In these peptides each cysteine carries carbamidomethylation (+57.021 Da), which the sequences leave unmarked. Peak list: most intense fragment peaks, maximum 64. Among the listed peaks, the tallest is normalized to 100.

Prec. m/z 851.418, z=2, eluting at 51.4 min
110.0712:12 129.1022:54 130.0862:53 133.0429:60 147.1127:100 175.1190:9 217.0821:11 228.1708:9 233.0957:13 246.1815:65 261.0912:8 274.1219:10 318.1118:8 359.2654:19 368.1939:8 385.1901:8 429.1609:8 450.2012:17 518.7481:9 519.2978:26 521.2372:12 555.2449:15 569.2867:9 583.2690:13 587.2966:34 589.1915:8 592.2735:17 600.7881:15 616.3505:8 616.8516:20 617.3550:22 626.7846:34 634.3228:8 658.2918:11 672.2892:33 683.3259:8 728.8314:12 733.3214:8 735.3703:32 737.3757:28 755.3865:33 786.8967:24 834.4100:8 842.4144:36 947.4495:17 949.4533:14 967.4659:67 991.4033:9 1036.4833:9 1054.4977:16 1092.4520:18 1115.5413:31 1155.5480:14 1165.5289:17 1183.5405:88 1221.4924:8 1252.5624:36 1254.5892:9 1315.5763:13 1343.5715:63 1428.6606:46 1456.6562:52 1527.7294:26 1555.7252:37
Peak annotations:
y1 +K 147.1127
y2 +V 246.1815
y3 +L 359.2654
y4 +C 519.2978
y6 +SE 735.3703
y8 +PD 947.4495
y10 +PA 1115.5413
y14++ 786.8967
b2 +EM 261.0912
b3 +G 318.1118
b5 +IR 587.2966
b7 +PA 755.3865
b9 +PD 967.4659
b10 +S 1054.4977
b11 +E 1183.5405
b11++ 592.2735
b12 +C 1343.5715
b12++ 672.2892
b13 +L 1456.6562
b13++ 728.8314
b14 +V 1555.7252
y1-H2O 129.1022
y1-NH3 130.0862
y2-H2O 228.1708
b5-H2O 569.2867
b7-H2O 737.3757
b9-H2O 949.4533
b10-H2O 1036.4833
b10-H2O++ 518.7481
b11-H2O 1165.5289
b11-H2O++ 583.2690
a2 233.0957
a11 1155.5480
a12 1315.5763
a13 1428.6606
a14 1527.7294
parent-H2O++ 842.4144
internal SE 217.0821
internal CL 274.1219
internal PDSE 429.1609
internal PDSEC 589.1915
immonium C(cam) 133.0429
Best hit: EMGIRPAPDSECLVK
How sure: firm, 99%
Modified residues: only the fixed ones
Molecular formula: C71H120N20O24S2
Calculated mass: 1700.8226 Da
Bonds covered: 11 of 14
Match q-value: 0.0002
Precursor neutral mass: 1700.821 Da

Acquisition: The digestion used trypsin. Mass spectrometer Orbitrap Exploris 480, fragmentation HCD.